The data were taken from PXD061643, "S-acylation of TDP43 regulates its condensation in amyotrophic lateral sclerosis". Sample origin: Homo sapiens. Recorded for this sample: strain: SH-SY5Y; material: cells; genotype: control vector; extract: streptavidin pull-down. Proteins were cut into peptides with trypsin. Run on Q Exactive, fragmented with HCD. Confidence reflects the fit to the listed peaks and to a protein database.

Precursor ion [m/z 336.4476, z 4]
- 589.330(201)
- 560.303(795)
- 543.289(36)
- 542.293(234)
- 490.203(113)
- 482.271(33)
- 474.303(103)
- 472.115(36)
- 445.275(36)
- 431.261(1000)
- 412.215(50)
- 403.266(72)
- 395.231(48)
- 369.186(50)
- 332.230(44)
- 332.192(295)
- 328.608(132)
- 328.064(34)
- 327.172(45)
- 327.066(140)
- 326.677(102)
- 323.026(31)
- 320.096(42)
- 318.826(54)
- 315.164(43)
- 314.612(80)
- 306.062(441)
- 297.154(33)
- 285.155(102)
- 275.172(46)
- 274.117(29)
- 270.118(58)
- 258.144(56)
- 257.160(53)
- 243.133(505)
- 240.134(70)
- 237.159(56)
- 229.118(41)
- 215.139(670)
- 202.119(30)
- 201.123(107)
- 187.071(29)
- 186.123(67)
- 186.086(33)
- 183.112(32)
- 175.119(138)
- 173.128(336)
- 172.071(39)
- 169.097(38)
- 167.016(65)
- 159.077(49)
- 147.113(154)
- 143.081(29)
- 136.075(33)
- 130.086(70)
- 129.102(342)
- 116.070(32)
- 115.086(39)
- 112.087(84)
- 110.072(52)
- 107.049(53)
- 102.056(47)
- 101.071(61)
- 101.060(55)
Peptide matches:
#1 VKPSAASIDAAK[Carbamidomethyl]K | 40%
Observed mass: 1341.761 Da
Annotation: {"129.102": "y1-H2O", "130.086": "y1-NH3", "147.113": "y1", "332.192": "p-NH3++++", "332.230": "y2", "395.231": "y7++", "403.266": "y3", "474.303": "y4", "589.330": "y5"}